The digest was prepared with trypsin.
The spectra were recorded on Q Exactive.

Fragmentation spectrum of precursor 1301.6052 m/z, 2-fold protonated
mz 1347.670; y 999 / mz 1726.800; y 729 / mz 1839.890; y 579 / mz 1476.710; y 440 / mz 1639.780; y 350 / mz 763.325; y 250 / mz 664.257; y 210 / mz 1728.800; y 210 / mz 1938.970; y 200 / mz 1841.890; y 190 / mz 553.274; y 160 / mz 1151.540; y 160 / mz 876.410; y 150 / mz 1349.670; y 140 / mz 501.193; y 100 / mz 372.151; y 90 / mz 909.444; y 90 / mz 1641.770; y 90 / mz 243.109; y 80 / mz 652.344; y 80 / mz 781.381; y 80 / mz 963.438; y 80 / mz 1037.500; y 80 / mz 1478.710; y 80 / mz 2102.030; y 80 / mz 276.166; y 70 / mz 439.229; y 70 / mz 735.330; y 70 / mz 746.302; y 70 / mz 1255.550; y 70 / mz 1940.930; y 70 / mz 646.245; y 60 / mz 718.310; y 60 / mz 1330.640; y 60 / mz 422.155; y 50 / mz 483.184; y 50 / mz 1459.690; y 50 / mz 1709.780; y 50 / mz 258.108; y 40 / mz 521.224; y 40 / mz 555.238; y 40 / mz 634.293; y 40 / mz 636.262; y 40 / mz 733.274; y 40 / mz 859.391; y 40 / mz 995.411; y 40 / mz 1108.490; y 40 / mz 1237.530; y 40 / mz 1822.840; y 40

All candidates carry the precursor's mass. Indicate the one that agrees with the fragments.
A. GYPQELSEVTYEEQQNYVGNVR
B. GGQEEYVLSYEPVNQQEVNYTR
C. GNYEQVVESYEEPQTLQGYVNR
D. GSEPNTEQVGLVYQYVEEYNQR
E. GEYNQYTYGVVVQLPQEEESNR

Answer: B, GGQEEYVLSYEPVNQQEVNYTR. Compare the matched b and y ions: 0 for A, 23 for B, 0 for C, 0 for D and 2 for E.

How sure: 99%
Annotated peaks:
1347.670: y11
1726.800: y14
1839.890: y15
1476.710: y12
1639.780: y13
763.325: b7
664.257: b6
1938.970: y16
553.274: y4
1151.540: y9
876.410: b8
501.193: b5
372.151: b4
909.444: y7
243.109: b3
652.344: y5
781.381: y6
963.438: b9
1037.500: y8
2102.030: y17
276.166: y2
439.229: y3
735.330: a7
746.302: b7-NH3
1255.550: b11
646.245: b6-H2O
1330.640: y11-NH3
422.155: int. EEY
483.184: b5-H2O
1459.690: y12-NH3
1709.780: y14-NH3
258.108: int. QE
521.224: int. EEYV
636.262: a6
859.391: b8-NH3
1108.490: b10-H2O
1237.530: b11-H2O
1822.840: y15-NH3